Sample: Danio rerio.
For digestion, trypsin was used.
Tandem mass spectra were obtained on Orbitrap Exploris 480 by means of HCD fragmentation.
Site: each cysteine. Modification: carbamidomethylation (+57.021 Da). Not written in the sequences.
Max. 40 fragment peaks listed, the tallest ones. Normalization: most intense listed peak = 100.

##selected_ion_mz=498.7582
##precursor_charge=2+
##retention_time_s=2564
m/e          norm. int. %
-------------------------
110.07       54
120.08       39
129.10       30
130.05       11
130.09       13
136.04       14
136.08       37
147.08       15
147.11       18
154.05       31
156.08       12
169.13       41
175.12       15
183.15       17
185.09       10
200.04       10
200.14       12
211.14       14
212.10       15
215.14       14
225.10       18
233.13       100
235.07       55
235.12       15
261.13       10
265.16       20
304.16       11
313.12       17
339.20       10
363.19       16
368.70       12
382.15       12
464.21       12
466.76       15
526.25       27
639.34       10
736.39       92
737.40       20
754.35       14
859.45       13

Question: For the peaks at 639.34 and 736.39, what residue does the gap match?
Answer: Observed 97.05, residue mass 97.05, matched to proline (P).

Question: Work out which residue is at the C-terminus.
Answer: K = lysine.

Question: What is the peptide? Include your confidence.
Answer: {"M(+15.99)LPIYSEK": 0.99}

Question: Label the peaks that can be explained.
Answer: 129.10 [y1-H2O], 130.09 [y1-NH3], 136.08 [immonium Y], 147.11 [y1], 233.13 [a2], 261.13 [b2], 363.19 [y3], 368.70 [y6^2+], 466.76 [p-CH4SO^2+], 526.25 [y4], 639.34 [y5], 736.39 [y6]

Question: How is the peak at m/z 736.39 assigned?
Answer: It is y6 at m/z 736.39: the last 6 residues (PIYSEK), charge 1+.

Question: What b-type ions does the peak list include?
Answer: b2.